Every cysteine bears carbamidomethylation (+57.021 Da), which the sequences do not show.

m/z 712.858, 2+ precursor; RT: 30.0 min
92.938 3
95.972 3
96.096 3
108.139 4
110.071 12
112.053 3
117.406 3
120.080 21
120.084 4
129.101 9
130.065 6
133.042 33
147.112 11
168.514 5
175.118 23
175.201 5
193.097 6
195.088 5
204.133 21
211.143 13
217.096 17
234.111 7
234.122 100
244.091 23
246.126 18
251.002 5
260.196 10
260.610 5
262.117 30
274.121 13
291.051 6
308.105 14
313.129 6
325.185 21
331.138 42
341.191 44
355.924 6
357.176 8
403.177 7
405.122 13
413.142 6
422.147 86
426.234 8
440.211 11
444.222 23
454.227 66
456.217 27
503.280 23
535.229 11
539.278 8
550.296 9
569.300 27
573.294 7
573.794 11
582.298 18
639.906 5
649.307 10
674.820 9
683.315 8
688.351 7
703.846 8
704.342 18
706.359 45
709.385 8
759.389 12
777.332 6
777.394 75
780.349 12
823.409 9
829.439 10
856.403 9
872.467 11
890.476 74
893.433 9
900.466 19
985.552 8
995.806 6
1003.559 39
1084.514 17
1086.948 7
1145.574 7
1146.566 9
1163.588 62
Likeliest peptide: NFCIIAHIDHGK, 0.99
Share of listed intensity explained: 64%
Bond coverage: 10 of 11
Neutral mass: 1423.701 Da
Marked peaks:
  110.07 imm. H
  120.08 imm. F
  129.10 y1-H2O+
  133.04 imm. C(cam)
  147.11 y1+
  195.09 int. HG
  204.13 y2+
  234.12 a2+
  246.13 int. CI-CO
  262.12 b2+
  274.12 int. CI
  308.11 int. FC
  341.19 y3+
  405.12 b3-NH3+
  422.15 b3+
  456.22 y4+
  535.23 b4+
  569.30 y5+
  573.29 y10-H2O++
  582.30 y10++
  688.35 y6-H2O+
  703.85 parent-H2O++
  704.34 parent-NH3++
  706.36 y6+
  759.39 y7-H2O+
  777.39 y7+
  856.40 b7+
  872.47 y8-H2O+
  890.48 y8+
  985.55 y9-H2O+
  1003.56 y9+
  1084.51 b9+
  1145.57 y10-H2O+
  1146.57 y10-NH3+
  1163.59 y10+

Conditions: Taxon: Prevotella intermedia ATCC 25611 = DSM 20706. The sample: strain: ATCC 25611; medium: brain-heart infusion and tryptic soy broth with hemin, vitamin K and cysteine; time: 24 h growth. The peptides result from digestion with trypsin. Spectra were acquired on Orbitrap Fusion Lumos.